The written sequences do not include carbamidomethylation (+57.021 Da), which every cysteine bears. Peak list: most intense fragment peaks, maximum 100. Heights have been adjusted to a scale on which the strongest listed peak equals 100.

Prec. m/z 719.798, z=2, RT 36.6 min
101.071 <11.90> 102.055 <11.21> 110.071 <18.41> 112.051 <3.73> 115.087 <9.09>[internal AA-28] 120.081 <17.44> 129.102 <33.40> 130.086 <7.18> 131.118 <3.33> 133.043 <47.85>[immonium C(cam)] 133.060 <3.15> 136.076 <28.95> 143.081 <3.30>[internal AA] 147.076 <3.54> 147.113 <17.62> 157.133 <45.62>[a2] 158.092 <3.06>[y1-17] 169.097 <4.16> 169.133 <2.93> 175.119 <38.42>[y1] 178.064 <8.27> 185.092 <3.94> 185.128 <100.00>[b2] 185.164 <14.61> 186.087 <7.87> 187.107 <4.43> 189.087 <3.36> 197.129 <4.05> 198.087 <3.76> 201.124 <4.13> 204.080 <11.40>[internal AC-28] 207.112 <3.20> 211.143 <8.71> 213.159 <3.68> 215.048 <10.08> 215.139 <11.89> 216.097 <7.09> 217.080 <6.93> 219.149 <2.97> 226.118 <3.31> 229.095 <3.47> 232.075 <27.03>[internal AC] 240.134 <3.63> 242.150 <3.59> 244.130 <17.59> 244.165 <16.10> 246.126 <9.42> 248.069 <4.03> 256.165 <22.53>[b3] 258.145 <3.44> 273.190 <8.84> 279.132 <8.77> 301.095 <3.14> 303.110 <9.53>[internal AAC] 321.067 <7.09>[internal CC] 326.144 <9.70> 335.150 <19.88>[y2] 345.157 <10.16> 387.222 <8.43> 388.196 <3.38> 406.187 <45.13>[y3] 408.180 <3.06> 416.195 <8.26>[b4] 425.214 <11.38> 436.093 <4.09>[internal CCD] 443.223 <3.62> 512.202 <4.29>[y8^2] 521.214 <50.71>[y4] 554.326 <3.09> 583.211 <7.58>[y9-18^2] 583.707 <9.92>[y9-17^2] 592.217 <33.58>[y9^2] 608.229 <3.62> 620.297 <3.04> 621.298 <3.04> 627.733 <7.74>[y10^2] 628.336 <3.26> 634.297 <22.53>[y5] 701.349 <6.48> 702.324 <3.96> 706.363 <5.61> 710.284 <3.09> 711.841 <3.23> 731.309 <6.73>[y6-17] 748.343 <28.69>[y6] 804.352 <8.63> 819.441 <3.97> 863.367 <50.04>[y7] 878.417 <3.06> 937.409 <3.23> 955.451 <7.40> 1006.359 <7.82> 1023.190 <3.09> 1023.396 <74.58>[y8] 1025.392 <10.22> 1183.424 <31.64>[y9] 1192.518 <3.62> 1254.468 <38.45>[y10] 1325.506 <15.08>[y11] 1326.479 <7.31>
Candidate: IAACCDNLDACR
Estimated confidence: confident, 99%
Elemental formula: C54H91N19O21S3; Share of listed intensity explained: 61%; From protein: Ankyrin repeat protein 3 (GL50803_0012139, A8B9H1); Location: 73-84; Taxon: Giardia intestinalis; Precursor neutral mass: 1437.581 Da; Order taken from the database: none

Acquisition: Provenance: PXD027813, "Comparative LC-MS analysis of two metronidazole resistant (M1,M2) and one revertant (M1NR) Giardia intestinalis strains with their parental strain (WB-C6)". Species sampled: Giardia lamblia ATCC 50803. Sample conditions: material: trophozoite cells; medium: TYI-S-33; strain: WB-C6; genotype: parental, metronidazole sensitive. The proteins underwent trypsin digestion. Peptides were fragmented with HCD and the spectra were recorded on Q Exactive Plus.